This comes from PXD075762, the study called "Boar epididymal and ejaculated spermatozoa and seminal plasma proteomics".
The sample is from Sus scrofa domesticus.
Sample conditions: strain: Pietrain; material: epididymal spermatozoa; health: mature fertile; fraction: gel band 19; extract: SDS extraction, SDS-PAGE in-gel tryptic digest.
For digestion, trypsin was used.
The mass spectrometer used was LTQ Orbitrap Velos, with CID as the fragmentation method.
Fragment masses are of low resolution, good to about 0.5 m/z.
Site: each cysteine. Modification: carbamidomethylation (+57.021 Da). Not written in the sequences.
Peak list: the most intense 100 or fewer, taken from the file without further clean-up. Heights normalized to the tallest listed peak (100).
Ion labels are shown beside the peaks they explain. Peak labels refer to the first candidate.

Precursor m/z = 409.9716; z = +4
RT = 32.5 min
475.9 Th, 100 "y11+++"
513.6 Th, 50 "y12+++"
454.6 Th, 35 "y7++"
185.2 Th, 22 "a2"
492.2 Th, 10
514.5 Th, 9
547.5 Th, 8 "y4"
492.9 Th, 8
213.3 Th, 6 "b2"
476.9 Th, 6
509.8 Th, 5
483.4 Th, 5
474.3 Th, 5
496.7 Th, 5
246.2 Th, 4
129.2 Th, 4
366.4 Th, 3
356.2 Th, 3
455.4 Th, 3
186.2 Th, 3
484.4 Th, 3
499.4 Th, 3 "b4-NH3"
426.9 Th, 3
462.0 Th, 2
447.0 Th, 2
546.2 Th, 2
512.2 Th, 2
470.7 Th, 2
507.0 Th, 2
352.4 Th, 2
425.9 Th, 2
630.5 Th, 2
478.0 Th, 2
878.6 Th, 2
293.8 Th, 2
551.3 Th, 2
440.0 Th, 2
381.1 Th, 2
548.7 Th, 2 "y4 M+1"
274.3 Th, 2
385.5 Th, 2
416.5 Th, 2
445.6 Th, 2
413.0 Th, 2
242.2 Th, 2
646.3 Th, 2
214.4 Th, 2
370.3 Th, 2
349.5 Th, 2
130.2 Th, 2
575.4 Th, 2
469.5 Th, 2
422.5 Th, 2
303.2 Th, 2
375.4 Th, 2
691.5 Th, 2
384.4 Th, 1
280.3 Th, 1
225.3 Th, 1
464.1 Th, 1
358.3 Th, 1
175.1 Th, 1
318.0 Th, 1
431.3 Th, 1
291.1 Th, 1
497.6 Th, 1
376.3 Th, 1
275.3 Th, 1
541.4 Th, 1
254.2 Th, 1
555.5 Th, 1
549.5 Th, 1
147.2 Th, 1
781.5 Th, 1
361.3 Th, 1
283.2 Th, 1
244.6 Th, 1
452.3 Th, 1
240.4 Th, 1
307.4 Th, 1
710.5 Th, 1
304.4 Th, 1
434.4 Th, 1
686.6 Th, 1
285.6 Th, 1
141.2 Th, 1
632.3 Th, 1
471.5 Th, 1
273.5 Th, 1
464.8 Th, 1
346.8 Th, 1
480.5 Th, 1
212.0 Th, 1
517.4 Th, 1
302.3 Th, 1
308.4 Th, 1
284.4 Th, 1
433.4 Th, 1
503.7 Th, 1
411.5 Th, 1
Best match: VIM[Oxidation]RVDFNVPM[Oxidation]KR (confident)
Precursor mass error: -1.0 ppm | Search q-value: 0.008 | Protein: Phosphoglycerate kinase 2 (PGK2, Q6RI85) | Protein positions: 19-31 | Order taken from the database: M3-D6, F7-V9, P10-R13